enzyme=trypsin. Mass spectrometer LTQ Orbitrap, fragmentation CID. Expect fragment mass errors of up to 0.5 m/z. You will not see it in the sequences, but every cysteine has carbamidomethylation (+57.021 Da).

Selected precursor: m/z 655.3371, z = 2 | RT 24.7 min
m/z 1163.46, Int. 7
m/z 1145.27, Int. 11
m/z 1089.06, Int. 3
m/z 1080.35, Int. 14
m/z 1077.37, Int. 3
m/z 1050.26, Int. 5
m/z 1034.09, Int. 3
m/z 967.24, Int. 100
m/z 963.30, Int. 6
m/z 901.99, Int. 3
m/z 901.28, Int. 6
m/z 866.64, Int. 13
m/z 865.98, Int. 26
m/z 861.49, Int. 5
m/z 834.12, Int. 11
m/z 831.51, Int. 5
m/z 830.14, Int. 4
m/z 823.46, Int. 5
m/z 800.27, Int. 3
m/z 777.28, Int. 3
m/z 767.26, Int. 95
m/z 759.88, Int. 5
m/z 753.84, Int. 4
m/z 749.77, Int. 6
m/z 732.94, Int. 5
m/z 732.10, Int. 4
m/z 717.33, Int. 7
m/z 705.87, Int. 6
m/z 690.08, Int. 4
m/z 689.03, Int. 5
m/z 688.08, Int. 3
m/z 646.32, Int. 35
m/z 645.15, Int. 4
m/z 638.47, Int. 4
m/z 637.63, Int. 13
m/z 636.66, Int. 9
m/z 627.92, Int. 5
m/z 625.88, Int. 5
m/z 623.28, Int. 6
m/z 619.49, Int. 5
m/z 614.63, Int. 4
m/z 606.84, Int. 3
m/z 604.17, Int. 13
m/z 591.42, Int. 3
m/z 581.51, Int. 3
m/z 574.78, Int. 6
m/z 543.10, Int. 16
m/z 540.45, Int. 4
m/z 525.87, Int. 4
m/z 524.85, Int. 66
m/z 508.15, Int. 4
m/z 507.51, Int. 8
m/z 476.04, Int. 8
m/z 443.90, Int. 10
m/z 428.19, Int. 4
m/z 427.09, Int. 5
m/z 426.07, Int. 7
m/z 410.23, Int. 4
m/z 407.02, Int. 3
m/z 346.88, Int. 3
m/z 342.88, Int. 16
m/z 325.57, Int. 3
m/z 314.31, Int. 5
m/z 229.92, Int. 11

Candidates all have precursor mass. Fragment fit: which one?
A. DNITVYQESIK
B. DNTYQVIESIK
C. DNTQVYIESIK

Choice A (DNITVYQESIK). Matched b and y ions stand at 17 for A, 10 for B and 10 for C.

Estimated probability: 99%
Marked peaks:
| m/z | ion |
|---|---|
| 476.04 | y4 |
| 604.17 | y5 |
| 767.26 | y6 |
| 865.98 | y7 |
| 967.24 | y8 |
| 1080.35 | y9 |
| 229.92 | b2 |
| 342.88 | b3 |
| 443.90 | b4 |
| 543.10 | b5 |
| 834.12 | b7 |
| 963.30 | b8 |
| 1050.26 | b9 |
| 1163.46 | b10 |
| 426.07 | b4-H2O |
| 688.08 | b6-H2O |
| 689.03 | b6-NH3 |
| 1145.27 | b10-H2O |
| 646.32 | parent-H2O 2+ |